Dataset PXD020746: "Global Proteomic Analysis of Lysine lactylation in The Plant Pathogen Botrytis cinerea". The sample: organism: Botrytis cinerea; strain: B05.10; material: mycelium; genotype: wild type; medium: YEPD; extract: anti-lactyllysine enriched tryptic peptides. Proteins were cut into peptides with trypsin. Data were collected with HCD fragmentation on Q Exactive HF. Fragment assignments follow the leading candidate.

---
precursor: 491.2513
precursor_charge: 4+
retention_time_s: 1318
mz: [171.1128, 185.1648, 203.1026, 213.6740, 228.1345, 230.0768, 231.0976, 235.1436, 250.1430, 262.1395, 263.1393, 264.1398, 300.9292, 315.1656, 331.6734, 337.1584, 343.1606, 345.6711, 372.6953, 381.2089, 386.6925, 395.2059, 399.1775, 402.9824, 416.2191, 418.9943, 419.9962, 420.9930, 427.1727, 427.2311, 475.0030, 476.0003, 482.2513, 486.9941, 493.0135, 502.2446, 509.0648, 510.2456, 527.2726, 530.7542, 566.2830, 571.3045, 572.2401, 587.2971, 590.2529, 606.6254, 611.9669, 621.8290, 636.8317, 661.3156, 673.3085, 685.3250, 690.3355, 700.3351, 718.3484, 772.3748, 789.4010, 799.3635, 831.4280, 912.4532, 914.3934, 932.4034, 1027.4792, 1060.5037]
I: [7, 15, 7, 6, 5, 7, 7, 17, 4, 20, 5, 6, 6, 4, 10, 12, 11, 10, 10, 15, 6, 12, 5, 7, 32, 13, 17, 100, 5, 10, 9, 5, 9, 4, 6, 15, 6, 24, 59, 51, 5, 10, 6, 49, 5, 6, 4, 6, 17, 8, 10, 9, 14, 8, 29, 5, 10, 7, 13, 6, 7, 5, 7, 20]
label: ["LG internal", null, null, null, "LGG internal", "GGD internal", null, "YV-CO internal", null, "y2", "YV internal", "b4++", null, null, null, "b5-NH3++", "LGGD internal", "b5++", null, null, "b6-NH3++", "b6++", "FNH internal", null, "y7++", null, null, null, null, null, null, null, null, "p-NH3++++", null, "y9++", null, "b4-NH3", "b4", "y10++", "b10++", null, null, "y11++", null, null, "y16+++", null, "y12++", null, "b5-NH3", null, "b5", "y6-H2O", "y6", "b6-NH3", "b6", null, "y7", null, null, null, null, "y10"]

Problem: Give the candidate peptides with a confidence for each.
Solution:
1) KFNHYVLGGDLGNREDK, 0.99